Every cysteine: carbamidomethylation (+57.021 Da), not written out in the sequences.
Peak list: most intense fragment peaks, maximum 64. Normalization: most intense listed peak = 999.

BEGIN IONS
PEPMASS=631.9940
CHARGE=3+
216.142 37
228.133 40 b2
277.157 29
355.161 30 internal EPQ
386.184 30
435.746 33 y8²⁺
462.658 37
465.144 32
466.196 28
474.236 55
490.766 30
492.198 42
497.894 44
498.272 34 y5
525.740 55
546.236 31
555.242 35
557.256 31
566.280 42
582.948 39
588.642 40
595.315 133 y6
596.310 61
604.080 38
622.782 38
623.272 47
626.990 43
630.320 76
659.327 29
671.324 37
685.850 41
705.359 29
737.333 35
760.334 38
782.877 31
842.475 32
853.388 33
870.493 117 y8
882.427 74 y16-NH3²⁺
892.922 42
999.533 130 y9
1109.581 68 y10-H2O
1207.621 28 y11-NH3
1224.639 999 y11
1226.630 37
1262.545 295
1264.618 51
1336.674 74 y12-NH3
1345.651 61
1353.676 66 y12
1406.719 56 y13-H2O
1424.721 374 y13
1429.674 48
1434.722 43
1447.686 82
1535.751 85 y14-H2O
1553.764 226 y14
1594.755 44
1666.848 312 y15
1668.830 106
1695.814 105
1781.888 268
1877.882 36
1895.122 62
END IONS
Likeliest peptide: INLEAEPQEFKPIGTAH
Confidence: confident
Mods: none
Molecular formula: C85H132N22O27
Calculated monoisotopic mass: 1892.9632 Da
Mass error: -1.6 ppm
Matched intensity: 53%
Backbone bonds with an ion: 9 of 16
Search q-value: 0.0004
Protein: PDZ and LIM domain protein 3 (Pdlim3, O70209)
Organism: Mus musculus
Neutral mass: 1892.960 Da

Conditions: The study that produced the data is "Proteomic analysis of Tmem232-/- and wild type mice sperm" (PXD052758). The sample comes from Mus musculus. Experimental condition: material: sperm from caudal epididymis; time: 8 weeks old; multiplexed genotypes: Tmem232 knockout and wild type. Digestion was done with trypsin. The mass spectrometer was timsTOF Pro. Fragment m/z values are singly charged equivalents where a charge could be assigned, and as recorded otherwise.